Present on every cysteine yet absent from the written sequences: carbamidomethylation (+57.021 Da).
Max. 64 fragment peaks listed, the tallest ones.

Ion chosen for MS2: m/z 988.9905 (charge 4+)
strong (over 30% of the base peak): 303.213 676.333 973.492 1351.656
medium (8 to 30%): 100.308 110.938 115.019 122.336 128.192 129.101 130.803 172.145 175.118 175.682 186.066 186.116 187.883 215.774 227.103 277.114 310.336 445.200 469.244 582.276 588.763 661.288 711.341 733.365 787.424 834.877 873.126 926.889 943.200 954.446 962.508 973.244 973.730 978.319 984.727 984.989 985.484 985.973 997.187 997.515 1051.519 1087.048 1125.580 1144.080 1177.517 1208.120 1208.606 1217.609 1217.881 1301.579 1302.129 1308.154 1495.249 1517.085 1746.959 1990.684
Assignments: 175.118 [y1+ +R] | 303.213 [y2+ +K] | 962.508 [y8+] | 1125.580 [y9+ +Y] | 1351.656 [y11+ +PE] | 676.333 [y11++] | 1051.519 [y19++] | 1087.048 [y20++ +A] | 1208.120 [y22++ +EI] | 1308.154 [y24++ +TV] | 445.200 [b4-NH3+] | 661.288 [b11-NH3++] | 711.341 [b12-H2O++] | 984.727 [p-NH3++++]
Candidates, best first:
1. LANYM[+15.9949]NKNPEFTVEIAGHASNVGKPEYNMVLSDKR	probable
Modifications: oxidation on M5
Elemental formula: C172H270N48O55S2
Backbone bonds with an ion: 9 of 34
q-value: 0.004
Residues whose order the peaks leave open: L1-F11, T12-V13, E14-I15, G17-K24, P25-E26, N28-D33

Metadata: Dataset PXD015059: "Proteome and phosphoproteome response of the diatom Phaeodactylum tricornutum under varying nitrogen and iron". Recorded for this sample: organism: Phaeodactylum tricornutum; material: cells. Enzyme used for proteolysis: trypsin. The instrument was LTQ Orbitrap Velos.